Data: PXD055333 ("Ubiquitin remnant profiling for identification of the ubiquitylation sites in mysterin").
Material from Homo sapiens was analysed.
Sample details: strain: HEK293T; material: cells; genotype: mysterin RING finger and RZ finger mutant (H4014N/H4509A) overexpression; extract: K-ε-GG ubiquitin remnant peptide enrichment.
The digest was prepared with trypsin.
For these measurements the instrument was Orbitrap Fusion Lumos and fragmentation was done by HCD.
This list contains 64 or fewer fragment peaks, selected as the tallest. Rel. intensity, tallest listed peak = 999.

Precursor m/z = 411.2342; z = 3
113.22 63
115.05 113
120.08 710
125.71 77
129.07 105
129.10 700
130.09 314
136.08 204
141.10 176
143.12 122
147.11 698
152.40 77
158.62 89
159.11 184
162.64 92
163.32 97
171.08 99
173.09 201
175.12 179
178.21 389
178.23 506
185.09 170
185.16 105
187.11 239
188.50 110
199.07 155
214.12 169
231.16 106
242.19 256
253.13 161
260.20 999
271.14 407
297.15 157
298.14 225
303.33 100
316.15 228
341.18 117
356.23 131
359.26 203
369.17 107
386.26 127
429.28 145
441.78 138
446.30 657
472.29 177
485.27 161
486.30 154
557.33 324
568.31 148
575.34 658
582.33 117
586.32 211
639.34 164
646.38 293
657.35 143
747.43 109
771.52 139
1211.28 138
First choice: LK(gg)ETAESVLK
Conf.: 99%
Lower-ranked matches: none in contention
Bonds covered: 8 of 9
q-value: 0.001
Taxon: Homo sapiens
Neutral mass: 1230.681 Da
Identified fragments: {"129.10": "y1-H2O", "130.09": "y1-NH3", "147.11": "y1", "242.19": "y2-H2O", "260.20": "y2", "298.14": "internal-ESV-H2O", "316.15": "internal-ESV", "356.23": "b2", "359.26": "y3", "446.30": "y4", "485.27": "b3", "557.33": "y5-H2O", "568.31": "b4-H2O", "575.34": "y5", "586.32": "b4", "639.34": "b5-H2O", "646.38": "y6", "657.35": "b5", "747.43": "y7"}